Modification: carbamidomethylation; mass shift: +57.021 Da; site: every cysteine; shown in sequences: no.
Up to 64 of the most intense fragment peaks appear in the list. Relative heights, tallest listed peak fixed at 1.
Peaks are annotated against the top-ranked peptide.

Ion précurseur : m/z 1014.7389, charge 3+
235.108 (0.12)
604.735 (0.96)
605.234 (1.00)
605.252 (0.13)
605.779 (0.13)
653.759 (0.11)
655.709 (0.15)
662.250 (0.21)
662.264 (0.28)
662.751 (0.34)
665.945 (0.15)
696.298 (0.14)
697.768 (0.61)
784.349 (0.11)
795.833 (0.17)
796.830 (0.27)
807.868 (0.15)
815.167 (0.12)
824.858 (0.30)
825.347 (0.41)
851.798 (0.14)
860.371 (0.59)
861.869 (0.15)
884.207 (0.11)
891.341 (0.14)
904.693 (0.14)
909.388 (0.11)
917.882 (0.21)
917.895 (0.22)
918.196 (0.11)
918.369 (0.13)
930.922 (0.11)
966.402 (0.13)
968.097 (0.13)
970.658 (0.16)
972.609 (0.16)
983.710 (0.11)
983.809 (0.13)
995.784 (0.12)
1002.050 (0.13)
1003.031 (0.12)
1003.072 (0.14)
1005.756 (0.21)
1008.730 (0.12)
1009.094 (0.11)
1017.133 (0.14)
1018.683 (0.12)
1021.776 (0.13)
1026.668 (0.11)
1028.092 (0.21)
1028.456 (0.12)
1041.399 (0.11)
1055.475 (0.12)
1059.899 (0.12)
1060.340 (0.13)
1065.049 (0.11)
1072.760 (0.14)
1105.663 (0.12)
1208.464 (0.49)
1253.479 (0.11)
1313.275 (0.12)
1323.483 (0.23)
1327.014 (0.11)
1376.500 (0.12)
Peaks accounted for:
y9: 1208.46
y9++: 604.74
y10: 1323.48
y10++: 662.25
y11++: 697.77
y13++: 795.83
b2: 235.11
b11++: 662.26
b14++: 824.86
b15++: 860.37
b16++: 917.88
b17++: 966.40
b11-NH3++: 653.76
precursor-H2O+++: 1008.73
y9++ iso1: 605.23
y10++ iso1: 662.75
Possible identities:
  AYFAQYHDPDDEPVADPY[+79.9663]DQSFESR, probability 0.65
Neutral mass: 3041.195 Da

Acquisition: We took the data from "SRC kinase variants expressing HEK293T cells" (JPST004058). Sample origin: Homo sapiens. The sample: strain: HEK293T; material: cell lysate; extract: TiO2 phosphopeptide enrichment. Digested with trypsin.